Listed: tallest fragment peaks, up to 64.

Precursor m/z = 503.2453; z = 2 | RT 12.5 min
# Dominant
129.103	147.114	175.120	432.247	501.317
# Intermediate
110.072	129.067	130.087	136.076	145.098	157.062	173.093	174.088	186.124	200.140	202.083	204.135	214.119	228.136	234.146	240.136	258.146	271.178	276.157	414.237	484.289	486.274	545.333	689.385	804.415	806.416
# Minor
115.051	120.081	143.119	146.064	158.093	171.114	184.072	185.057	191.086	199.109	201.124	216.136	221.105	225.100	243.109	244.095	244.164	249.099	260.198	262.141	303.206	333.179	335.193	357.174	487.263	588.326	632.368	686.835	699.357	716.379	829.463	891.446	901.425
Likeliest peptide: NSN[+0.9840]GSLPTSK - secure, 99%
Modified residues: deamidation on N3
Formula: C40H68N12O18
Theoretical neutral mass: 1004.4775 Da
Observed mass: 1004.476 Da
Residues the ladder does not order: none
Assignments: [(432.247, "y4"), (129.103, "y1-H2O"), (147.114, "y1"), (689.385, "y7"), (174.088, "a2"), (130.087, "y1-NH3"), (258.146, "GSL internal"), (202.083, "b2"), (234.146, "y2"), (804.415, "y8"), (414.237, "y4-H2O"), (545.333, "y5"), (240.136, "GSL-H2O internal"), (632.368, "y6"), (185.057, "b2-NH3"), (184.072, "b2-H2O"), (335.193, "y3"), (216.136, "y2-H2O"), (891.446, "y9")]

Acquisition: Peptides were generated by digestion with trypsin. For these spectra the fragmentation method was HCD.